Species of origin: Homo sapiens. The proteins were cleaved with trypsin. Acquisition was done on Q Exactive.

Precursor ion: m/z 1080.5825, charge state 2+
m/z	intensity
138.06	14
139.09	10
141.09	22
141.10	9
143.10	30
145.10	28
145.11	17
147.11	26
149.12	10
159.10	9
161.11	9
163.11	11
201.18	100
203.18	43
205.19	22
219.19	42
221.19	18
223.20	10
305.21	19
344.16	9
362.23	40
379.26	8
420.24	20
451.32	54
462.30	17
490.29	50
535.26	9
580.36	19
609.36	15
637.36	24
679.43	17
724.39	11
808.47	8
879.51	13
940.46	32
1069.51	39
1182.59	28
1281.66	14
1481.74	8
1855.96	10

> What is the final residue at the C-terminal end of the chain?
Residue: lysine (K).

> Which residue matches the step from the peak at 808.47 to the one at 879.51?
For a gap of 71.04, the match is alanine (A), with residue mass 71.04.

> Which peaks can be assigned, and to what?
ion	m/z
cleaved tag	305.21
b1	362.23
y1	451.32
a2	462.30
b2	490.29
y2	580.36
a3	609.36
b3	637.36
y3	679.43
b4	724.39
y4	808.47
y5	879.51
b6	940.46
b7	1069.51
b8	1182.59
b9	1281.66
b11	1481.74

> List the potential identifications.
[+304.2054]-GQFSTDELVAEVEK[+304.2054]
Reliability: high, 99%